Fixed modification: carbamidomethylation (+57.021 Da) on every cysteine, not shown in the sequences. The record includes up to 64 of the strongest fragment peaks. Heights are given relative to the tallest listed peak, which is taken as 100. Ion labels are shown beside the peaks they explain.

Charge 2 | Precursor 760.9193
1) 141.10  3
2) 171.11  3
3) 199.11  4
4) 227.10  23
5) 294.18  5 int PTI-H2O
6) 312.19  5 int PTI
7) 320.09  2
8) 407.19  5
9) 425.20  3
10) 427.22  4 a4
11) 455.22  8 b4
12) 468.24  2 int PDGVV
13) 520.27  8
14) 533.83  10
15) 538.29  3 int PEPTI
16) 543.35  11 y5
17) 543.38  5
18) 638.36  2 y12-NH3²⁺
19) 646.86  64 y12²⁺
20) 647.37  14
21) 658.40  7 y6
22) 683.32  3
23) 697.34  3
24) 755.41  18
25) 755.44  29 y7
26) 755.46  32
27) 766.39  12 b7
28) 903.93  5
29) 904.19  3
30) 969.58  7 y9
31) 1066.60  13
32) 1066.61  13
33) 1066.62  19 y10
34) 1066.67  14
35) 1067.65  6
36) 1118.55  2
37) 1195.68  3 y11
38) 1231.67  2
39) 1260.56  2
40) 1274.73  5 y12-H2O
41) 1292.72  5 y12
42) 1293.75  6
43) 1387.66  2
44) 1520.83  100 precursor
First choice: DIPEPTIPDGVVIR
Est. probability: 99%
Other contenders: -
Elemental formula: C68H113N17O22
Share of listed intensity explained: 58%
Precursor neutral mass: 1519.824 Da
Stretches of unproven order: D1-I2, T6-I7, G10-R14

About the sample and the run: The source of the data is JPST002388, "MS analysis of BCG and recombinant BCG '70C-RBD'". Conditions of this sample: organism: Mycobacterium bovis BCG; medium: Sauton medium; extract: SDS-PAGE gel band, in-gel trypsin digest. Protease: trypsin. Measured on TripleTOF 5600.